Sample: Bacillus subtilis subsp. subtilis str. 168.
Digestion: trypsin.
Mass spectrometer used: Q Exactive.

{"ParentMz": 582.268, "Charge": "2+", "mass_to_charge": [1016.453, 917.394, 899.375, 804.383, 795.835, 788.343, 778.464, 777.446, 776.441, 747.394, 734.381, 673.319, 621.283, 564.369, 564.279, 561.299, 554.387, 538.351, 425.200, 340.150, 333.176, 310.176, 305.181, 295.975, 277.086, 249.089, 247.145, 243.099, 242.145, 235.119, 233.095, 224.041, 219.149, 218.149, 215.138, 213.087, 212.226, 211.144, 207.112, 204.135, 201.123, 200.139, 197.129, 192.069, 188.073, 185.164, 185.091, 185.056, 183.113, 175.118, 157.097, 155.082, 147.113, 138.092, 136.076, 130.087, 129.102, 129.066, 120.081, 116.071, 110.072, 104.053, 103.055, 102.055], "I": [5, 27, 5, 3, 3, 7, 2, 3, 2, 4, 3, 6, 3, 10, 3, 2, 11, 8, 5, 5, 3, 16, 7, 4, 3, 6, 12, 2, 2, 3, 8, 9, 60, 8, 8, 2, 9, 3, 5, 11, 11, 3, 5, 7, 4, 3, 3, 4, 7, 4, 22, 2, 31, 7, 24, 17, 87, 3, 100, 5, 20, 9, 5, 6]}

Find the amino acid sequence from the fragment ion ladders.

Precursor: m/z 582.268; charge: 2+; neutral mass: 1162.521 Da.

y-ion ladder, read starting at the C-terminus, from H2O plus a proton (19.018):
y1 147.113: +128.095 = K
y2 310.176: +163.063 = Y
y3 425.200: +115.024 = D
y5 673.319: +248.119 = a mass that would fit F + T
y6 788.343: +115.024 = D
y7 917.394: +129.051 = E
y8 1016.453: +99.059 = V
Between the last y ion and the whole peptide (MH+): 147.08 = F

These steps get as far as FVED{248.119}DYK, leaving the gaps open.

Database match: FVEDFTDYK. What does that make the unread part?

248.119: FT, 248.116 by calculation
Peptide mass: 1162.518 Da (calculated).

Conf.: 99%
Peak assignments: 147.113 [y1+ +K]; 310.176 [y2+ +Y]; 425.200 [y3+ +D]; 673.319 [y5+ +FT]; 788.343 [y6+ +D]; 917.394 [y7+ +E]; 1016.453 [y8+ +V]; 247.145 [b2+ +FV]; 129.102 [y1-H2O+]; 130.087 [y1-NH3+]; 899.375 [y7-H2O+]; 219.149 [a2+]; 102.055 [imm. E]; 120.081 [imm. F]; 136.076 [imm. Y]